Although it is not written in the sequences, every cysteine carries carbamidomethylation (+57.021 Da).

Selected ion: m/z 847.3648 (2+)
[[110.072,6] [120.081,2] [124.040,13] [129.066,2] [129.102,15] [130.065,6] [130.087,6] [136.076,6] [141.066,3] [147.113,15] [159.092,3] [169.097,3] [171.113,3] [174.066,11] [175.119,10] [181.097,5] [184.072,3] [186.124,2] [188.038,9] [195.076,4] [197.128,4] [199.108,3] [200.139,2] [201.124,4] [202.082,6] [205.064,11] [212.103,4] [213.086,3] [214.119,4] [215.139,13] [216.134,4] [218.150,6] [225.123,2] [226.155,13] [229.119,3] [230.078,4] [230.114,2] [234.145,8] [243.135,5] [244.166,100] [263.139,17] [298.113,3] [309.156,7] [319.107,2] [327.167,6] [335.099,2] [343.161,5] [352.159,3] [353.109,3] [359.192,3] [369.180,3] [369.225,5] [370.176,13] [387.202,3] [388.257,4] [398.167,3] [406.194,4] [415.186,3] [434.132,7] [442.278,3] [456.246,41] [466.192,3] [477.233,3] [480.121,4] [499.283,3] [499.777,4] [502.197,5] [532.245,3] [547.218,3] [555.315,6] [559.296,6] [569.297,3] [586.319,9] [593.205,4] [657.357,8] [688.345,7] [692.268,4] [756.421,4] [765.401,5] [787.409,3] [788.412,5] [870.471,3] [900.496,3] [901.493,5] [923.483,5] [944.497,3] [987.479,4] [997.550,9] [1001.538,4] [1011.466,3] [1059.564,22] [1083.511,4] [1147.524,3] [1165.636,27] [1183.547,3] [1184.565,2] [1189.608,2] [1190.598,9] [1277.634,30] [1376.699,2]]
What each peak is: 147.113 y1 | 244.166 y2 | 359.192 y3 | 456.246 y4 | 555.315 y5 | 987.479 y9 | 1147.524 y10 | 205.064 b2 | 319.107 b3 | 434.132 b4 | 547.218 b5 | 129.102 y1-H2O | 130.087 y1-NH3 | 226.155 y2-H2O | 923.483 y9-CH4SO | 1083.511 y10-CH4SO | 141.066 b2-CH4SO | 343.161 int(NDL) | 480.121 int(CGM(+15.99)D)
Putative peptide: GM(+15.99)NDLCGM(+15.99)DLVPDPK (confident, 99%)
Mass error: -0.4 ppm | Explained intensity: 35% | Backbone bonds with an ion: 10 of 14 | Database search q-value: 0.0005 | Taxon: Spodoptera frugiperda | Residues whose order the peaks leave open: G1-M2, G7-L10

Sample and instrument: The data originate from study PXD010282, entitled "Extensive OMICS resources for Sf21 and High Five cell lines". The study's record names Spodoptera frugiperda and Trichoplusia ni. Sample details: strain: Sf21; material: cells; extract: tryptic peptides, high pH reversed-phase prefractionated; method: MaxQuant Andromeda peak list, HCD FTMS. Protease: trypsin. Peaks come from MaxQuant's processed lists, in which most multiply charged fragments are given as 1+.